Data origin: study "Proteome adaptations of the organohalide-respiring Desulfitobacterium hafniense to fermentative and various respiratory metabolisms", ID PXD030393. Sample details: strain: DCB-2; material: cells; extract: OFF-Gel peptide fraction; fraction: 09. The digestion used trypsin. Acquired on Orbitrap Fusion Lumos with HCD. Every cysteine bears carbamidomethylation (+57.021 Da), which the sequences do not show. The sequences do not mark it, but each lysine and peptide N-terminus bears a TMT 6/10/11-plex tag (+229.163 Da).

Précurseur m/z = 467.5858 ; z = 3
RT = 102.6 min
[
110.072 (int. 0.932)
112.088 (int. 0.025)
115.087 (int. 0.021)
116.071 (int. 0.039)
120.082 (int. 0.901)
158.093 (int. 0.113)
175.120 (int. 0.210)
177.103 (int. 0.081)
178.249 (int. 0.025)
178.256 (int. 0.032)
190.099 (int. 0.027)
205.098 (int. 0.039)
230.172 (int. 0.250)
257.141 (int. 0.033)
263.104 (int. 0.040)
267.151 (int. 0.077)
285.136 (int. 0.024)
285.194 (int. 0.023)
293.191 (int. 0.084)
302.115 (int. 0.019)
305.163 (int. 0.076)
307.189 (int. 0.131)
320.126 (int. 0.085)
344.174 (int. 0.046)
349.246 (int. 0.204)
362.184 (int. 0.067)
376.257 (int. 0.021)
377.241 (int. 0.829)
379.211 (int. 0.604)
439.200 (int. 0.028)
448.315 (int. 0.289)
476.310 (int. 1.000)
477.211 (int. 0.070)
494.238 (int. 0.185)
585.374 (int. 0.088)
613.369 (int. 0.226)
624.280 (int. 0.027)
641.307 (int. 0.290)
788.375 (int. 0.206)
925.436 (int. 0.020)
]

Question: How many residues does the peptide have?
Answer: Residue count: 9.

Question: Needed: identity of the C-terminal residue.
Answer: Arginine (R)

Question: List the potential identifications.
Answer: FVHFFDGFR
Probability correct: 99%

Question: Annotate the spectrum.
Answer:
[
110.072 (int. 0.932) imm H
112.088 (int. 0.025) imm R-NH3
115.087 (int. 0.021) unassigned
116.071 (int. 0.039) unassigned
120.082 (int. 0.901) imm F
158.093 (int. 0.113) y1-NH3
175.120 (int. 0.210) y1
177.103 (int. 0.081) internal GF-CO
178.249 (int. 0.025) unassigned
178.256 (int. 0.032) unassigned
190.099 (int. 0.027) unassigned
205.098 (int. 0.039) internal GF
230.172 (int. 0.250) whole tag
257.141 (int. 0.033) internal HF-CO
263.104 (int. 0.040) internal FD
267.151 (int. 0.077) unassigned
285.136 (int. 0.024) internal HF
285.194 (int. 0.023) unassigned
293.191 (int. 0.084) unassigned
302.115 (int. 0.019) unassigned
305.163 (int. 0.076) y2-NH3
307.189 (int. 0.131) b3²⁺
320.126 (int. 0.085) internal FDG
344.174 (int. 0.046) unassigned
349.246 (int. 0.204) a1
362.184 (int. 0.067) y3-NH3
376.257 (int. 0.021) unassigned
377.241 (int. 0.829) b1
379.211 (int. 0.604) y3
439.200 (int. 0.028) unassigned
448.315 (int. 0.289) a2
476.310 (int. 1.000) b2
477.211 (int. 0.070) y4-NH3
494.238 (int. 0.185) y4
585.374 (int. 0.088) a3
613.369 (int. 0.226) b3
624.280 (int. 0.027) y5-NH3
641.307 (int. 0.290) y5
788.375 (int. 0.206) y6
925.436 (int. 0.020) y7
]

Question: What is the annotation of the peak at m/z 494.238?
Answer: The signal at m/z 494.238 corresponds to y4, namely the last 4 residues (DGFR), charge 1+.

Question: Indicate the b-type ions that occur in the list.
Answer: b1, b2 and b3.

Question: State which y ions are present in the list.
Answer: y1, y3, y4, y5, y6 and y7.